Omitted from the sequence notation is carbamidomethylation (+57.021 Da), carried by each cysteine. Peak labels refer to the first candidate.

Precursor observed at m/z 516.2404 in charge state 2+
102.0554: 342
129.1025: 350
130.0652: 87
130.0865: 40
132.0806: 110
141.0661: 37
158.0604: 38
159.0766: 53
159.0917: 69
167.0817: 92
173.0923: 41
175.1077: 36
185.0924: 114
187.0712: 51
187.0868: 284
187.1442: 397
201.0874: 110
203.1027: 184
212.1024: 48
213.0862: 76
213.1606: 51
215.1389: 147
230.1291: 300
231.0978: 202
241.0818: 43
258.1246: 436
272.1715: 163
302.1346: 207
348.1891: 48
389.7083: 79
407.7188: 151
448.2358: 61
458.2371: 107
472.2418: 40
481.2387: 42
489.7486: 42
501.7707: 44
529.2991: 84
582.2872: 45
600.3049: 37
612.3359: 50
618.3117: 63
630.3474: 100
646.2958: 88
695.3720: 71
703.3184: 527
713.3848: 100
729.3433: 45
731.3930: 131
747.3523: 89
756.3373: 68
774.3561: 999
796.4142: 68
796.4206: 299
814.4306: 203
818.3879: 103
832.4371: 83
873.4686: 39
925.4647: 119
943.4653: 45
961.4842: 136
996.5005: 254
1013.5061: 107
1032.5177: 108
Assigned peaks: 774.3561 y8, 703.3184 y7, 258.1246 b2, 102.0554 immonium E, 230.1291 a2, 272.1715 y2, 458.2371 y4, 646.2958 y6, 159.0917 immonium W, 756.3373 y8-H2O
Shortlist:
  AWAGGMGEPR [almost certain, 99%]
Calculated monoisotopic mass: 1030.4654 Da | Precursor error: +0.8 ppm | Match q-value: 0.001 | Source protein: Probable N-acetyltransferase 14 (NAT14, Q8WUY8) | Organism: Homo sapiens | Measured neutral mass: 1030.466 Da | Order not shown by the fragments: A1-W2, G5-M6, G7-E8, P9-R10

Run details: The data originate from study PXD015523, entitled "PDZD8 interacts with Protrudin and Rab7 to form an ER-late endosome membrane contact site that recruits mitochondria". The material is from Homo sapiens. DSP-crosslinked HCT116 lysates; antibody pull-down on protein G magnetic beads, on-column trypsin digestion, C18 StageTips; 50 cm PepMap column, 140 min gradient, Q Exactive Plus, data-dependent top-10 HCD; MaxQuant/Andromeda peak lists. Sample conditions: strain: HCT116; material: cells; treatment: DSP crosslinking; extract: immunoprecipitation, on-bead tryptic digest. Proteins were subjected to digestion with trypsin. Mass spectrometer used: Q Exactive Plus. Fragments with a clear isotope pattern were recalculated as singly charged ions.